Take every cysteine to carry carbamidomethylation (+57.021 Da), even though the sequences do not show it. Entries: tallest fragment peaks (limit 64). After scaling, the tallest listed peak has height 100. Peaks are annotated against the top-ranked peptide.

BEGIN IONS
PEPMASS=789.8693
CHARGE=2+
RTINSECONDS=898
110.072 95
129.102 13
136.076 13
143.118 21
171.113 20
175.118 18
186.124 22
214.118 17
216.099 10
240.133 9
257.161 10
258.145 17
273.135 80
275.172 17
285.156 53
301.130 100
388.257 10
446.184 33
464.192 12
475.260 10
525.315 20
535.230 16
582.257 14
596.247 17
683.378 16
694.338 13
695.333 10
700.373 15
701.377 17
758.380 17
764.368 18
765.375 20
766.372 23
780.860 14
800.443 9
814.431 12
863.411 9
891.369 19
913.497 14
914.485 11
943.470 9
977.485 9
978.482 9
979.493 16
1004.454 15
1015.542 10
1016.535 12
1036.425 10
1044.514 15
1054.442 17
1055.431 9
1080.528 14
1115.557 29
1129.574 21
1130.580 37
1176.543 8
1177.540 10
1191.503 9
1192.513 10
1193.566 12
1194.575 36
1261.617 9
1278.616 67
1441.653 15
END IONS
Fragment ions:
275.172 → y2
388.257 → y3
525.315 → y4
683.378 → y6
814.431 → y7
943.470 → y8
1044.514 → y9
1115.557 → y10
1278.616 → y11
301.130 → b2
464.192 → b3
535.230 → b4
1054.442 → b9
1191.503 → b10
596.247 → b10++
129.102 → y1-H2O
257.161 → y2-H2O
258.145 → y2-NH3
446.184 → b3-H2O
1036.425 → b9-H2O
273.135 → a2
780.860 → precursor-H2O++
110.072 → immonium H
136.076 → immonium Y
1192.513 → b10 isotope
Peptide candidates:
1) HYYATEMSAHIQK | very strong
PTMs: none; Molecular formula: C70H103N19O21S; Theoretical neutral mass: 1577.7297 Da; Intensity explained: 51%; Cleavages seen: 9 of 12; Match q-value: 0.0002; Species: Vibrio cholerae
Probably co-isolated: AVNVNTNVAAM[Oxidation]TAQR (2+, m/z 788.40): b2 171.113, y1 175.118, b3 285.156, y4 475.260, y7 764.368, y9 977.485

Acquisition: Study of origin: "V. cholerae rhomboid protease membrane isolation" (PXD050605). Sample origin: Vibrio cholerae O1 biovar El Tor str. N16961. Conditions of this sample: strain: N16961; material: membrane fraction; fraction: gel band 10. Enzyme: trypsin. Run on Orbitrap Fusion Lumos.